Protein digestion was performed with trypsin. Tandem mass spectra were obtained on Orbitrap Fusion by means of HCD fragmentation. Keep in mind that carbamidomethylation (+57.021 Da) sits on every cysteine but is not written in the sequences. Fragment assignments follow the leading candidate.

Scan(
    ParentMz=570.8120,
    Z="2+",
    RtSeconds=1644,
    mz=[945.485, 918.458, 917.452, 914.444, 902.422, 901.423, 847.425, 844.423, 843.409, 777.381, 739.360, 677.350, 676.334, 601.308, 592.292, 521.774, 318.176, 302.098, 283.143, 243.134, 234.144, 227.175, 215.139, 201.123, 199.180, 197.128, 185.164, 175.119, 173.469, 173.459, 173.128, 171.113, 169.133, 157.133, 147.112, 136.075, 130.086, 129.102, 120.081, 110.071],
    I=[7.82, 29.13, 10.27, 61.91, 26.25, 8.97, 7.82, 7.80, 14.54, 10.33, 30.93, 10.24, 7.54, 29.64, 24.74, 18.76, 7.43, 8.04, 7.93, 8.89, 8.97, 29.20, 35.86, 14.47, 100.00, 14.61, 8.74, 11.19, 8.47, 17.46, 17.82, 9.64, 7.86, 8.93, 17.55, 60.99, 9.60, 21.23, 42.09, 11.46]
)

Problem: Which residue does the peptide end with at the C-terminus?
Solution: K, lysine.

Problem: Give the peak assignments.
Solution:
y1: 147.112
y3: 318.176
y5: 601.308
y8: 843.409
y9: 914.444
b2: 227.175
y1-H2O: 129.102
y1-NH3: 130.086
a2: 199.180

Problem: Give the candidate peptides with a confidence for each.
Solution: IIAGANPWNGK
Reliability: secure, 99%

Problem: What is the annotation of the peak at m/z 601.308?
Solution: m/z 601.308 is due to y5, that is, the last 5 residues (PWNGK), charge 1+.

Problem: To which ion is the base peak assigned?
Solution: The ion observed at m/z 199.180 is a2. It represents the first 2 residues (II), charge 1+, minus CO.